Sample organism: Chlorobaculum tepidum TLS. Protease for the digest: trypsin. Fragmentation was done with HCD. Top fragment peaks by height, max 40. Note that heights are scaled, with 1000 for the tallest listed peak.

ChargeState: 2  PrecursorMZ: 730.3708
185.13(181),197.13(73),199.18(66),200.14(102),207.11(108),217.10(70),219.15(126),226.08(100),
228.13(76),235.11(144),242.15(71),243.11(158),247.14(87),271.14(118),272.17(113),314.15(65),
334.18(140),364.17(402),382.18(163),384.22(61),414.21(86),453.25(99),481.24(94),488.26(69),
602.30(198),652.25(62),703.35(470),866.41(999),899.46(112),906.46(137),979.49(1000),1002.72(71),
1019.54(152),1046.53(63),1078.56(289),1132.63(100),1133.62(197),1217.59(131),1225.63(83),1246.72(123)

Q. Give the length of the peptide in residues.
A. Peptide length = 13 residues.

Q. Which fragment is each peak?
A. y5 (488.26); y6 (602.30); y7 (703.35); y8 (866.41); y9 (979.49); y10 (1078.56); y11 (1225.63); b2 (235.11); b3 (382.18); b4 (481.24); b2-H2O (217.10); b3-H2O (364.17); a2 (207.11); a4 (453.25); internal FV-CO (219.15); internal NAG (243.11); internal FV (247.14); internal AGNA (314.15); internal SFV (334.18)

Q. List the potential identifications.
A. FSFVLYTNAGNAR - 99%

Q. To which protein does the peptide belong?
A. Peptide ABC transporter, periplasmic peptide-binding protein (CT1632, Q8KBZ8), residues 380 to 392.